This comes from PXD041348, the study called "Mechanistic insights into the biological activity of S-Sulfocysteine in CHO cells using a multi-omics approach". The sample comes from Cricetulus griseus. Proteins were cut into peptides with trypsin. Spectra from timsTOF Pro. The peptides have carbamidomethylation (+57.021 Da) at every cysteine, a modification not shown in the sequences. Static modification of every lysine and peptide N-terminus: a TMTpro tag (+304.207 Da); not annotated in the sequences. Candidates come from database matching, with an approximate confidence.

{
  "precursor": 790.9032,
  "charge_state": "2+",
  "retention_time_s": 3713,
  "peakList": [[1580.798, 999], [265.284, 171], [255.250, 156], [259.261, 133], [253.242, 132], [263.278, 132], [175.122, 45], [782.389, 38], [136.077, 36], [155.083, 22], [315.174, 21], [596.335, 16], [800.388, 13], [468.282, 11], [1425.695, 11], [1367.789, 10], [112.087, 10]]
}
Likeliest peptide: YQANGPEDLNR
Assignment confidence: 85%
Next best: nothing close
Chemical formula: C61[13C]7H106N18[15N]2O23
Calculated mass: 1579.7915 Da
Precursor mass error: +0.2 ppm
Backbone bonds with an ion: 4 of 10
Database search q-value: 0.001
Protein: Destrin (Dstn, G3GVX2)
Location: 135-145
Protein's organism: Cricetulus griseus
Measured neutral mass: 1579.792 Da
Termini: one end was not made by the enzyme
Peak annotations:
precursor 1580.798
y1 175.122
precursor-NH3 2+ 782.389
imm. Y 136.077
b2 596.335
y7 800.388
b1 468.282
imm. R-NH3 112.087